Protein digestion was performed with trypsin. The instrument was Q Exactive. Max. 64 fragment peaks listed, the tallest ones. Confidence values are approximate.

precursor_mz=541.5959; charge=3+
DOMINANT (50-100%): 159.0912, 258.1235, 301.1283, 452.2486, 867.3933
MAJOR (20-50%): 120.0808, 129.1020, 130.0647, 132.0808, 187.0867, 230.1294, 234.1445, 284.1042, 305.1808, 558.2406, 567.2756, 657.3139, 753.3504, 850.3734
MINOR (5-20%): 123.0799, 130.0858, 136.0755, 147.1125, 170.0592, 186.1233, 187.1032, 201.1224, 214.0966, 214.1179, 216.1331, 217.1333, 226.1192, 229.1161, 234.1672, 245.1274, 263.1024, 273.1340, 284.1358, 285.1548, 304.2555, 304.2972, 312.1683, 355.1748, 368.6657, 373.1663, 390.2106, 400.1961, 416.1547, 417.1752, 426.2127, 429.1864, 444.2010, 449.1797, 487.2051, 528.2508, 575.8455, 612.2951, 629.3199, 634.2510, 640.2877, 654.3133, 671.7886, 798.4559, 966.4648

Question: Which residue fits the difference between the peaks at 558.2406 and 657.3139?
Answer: Delta = 99.0733; match: valine (V) (residue mass 99.0684).

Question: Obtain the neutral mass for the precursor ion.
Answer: Using (m/z − 1.00728) × 3, the mass is 1621.766 Da.

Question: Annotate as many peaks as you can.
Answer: {"imm(W)": 159.0912, "y7": 867.3933, "internal WN": 301.1283, "y4": 452.2486, "b2": 258.1235, "y5": 567.2756, "imm(F)": 120.0808, "y1-H2O": 129.1020, "b5": 657.3139, "y2": 234.1445, "a2": 230.1294, "y6": 753.3504, "y3": 305.1808, "b4": 558.2406, "y7-NH3": 850.3734, "y8": 966.4648, "internal WNV": 400.1961, "internal WN-CO": 273.1340, "internal NV": 214.1179, "b3": 444.2010, "internal NWD": 416.1547, "internal NV-CO": 186.1233, "y1": 147.1125, "a5": 629.3199, "b5-NH3": 640.2877, "internal DF": 263.1024, "internal WWN": 487.2051, "y1-NH3": 130.0858, "y2-H2O": 216.1331, "internal WDF": 449.1797, "internal WW": 373.1663, "y6-NH3++": 368.6657}

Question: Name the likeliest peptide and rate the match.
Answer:
1. AWWNVVNWDFASK	near certain, 99%

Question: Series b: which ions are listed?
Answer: b2, b3, b4 and b5.

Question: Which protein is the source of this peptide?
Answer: Superoxide dismutase (TGGT1_316310, A0A125YQN9), residues 182 to 194.